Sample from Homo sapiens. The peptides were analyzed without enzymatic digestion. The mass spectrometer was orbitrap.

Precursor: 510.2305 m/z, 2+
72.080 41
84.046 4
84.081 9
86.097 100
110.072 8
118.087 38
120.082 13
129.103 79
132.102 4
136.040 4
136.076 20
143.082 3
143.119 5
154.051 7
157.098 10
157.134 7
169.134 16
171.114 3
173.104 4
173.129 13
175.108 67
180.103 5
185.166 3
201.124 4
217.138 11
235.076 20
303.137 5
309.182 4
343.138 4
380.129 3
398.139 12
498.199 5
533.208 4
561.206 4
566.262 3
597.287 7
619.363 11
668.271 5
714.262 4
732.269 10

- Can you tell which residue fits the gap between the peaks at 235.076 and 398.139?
  The gap amounts to 163.063; the matching residue is tyrosine (Y) at residue mass 163.063.

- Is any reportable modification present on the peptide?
  Yes, record oxidation on M2.

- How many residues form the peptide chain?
  Peptide length = 9 residues.

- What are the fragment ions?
  118.09 y1 +V | 175.11 y2 +G | 235.08 b2 +SM[Oxidation] | 398.14 b3 +Y | 561.21 b4 +Y | 732.27 b6 +NG | 157.10 y2-H2O | 380.13 b3-H2O | 668.27 b6-CH4SO | 714.26 b6-H2O | 533.21 a4 | 143.12 int(GI-CO) | 171.11 int(GI) | 498.20 int(YYNG) | 72.08 immonium V | 86.10 immonium L/I | 136.08 immonium Y

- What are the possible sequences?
  SM[Oxidation]YYNGIGV
Chance of being right: 99%

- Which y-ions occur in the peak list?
  y1 and y2.

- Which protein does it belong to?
  Protein sel-1 homolog 1 (SEL1L, Q9UBV2), residues 491 to 499.

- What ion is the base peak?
  m/z 86.097 is immonium L/I: the immonium ion of leucine or isoleucine.